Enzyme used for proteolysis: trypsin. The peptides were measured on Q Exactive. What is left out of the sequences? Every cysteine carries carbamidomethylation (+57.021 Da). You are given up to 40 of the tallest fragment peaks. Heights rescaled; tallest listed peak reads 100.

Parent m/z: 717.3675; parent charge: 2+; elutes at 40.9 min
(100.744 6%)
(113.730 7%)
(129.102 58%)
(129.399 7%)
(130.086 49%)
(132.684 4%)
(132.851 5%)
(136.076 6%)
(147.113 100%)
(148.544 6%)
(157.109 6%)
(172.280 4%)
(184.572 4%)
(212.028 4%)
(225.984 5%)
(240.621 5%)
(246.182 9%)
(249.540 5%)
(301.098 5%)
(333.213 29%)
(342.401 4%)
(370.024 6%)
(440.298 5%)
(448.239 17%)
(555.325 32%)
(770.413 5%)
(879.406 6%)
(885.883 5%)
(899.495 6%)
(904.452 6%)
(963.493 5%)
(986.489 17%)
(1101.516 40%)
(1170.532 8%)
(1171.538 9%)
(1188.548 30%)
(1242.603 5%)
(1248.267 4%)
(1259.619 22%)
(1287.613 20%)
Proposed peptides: {"RLGLDTNTDDSVK": "firm, 99%"}
Molecular formula: C58H100N18O24
Precursor error: +3.2 ppm
Intensity explained: 79%
Bond coverage: 7 of 12
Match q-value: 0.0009
Neutral mass: 1432.720 Da
Order not fixed by the main ion series: R1-L4, T6-N7, T8-D9
Annotation: y1 147.113, y1-H2O 129.102, y1-NH3 130.086, b10 1101.516, b5 555.325, b11 1188.548, y3 333.213, y12-H2O 1259.619, b12 1287.613, b9 986.489, y4 448.239, y2 246.182, b11-H2O+i 1171.538, b11-H2O 1170.532, y8 879.406, b4 440.298, b7 770.413